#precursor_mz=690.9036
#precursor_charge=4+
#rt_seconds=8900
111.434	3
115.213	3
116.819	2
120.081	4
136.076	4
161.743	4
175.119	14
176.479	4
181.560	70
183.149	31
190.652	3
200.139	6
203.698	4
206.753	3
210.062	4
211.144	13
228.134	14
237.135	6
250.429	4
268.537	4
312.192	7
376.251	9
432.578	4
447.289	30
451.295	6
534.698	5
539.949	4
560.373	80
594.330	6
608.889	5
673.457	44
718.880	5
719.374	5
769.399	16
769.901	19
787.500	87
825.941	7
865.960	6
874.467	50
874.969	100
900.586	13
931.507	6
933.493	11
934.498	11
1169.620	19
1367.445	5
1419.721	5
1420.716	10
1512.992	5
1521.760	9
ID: (+304.21)-AAILNLLPITSYPRPQVTWFR - 99%
Elemental formula: C125[13C]7H207N31[15N]2O31
Backbone bonds with an ion: 12 of 20
Protein: Protein sidekick-1 (SDK1, Q7Z5N4)
Residues: 207-227
Neutral mass: 2759.585 Da
Order not shown by the fragments: S11-R14, P15-F20
Explained peaks:
* 120.081 = immonium F
* 136.076 = immonium Y
* 175.119 = y(1)
* 183.149 = internal LP-CO
* 200.139 = internal LN-CO
* 211.144 = internal LP
* 228.134 = internal LN
* 312.192 = internal PIT
* 376.251 = b(1)
* 447.289 = b(2)
* 560.373 = b(3)
* 673.457 = b(4)
* 718.880 = y(11)++
* 719.374 = y(11)++ isotope
* 769.399 = y(12)++
* 769.901 = y(12)++ isotope
* 787.500 = b(5)
* 825.941 = y(13)++
* 865.960 = y(14)-NH3++
* 874.467 = y(14)++
* 874.969 = y(14)++ isotope
* 900.586 = b(6)
* 933.493 = y(7)
* 934.498 = y(7) isotope
* 1169.620 = y(9)-NH3
* 1419.721 = y(11)-NH3

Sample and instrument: Material from Homo sapiens was analysed. Conditions of this sample: strain: HEK293T; material: cell lysate; extract: DBIA-labelled cysteine peptides, streptavidin enrichment. The peptides come from proteins digested with trypsin. Instrument used: Orbitrap Eclipse. Fragmentation used: HCD.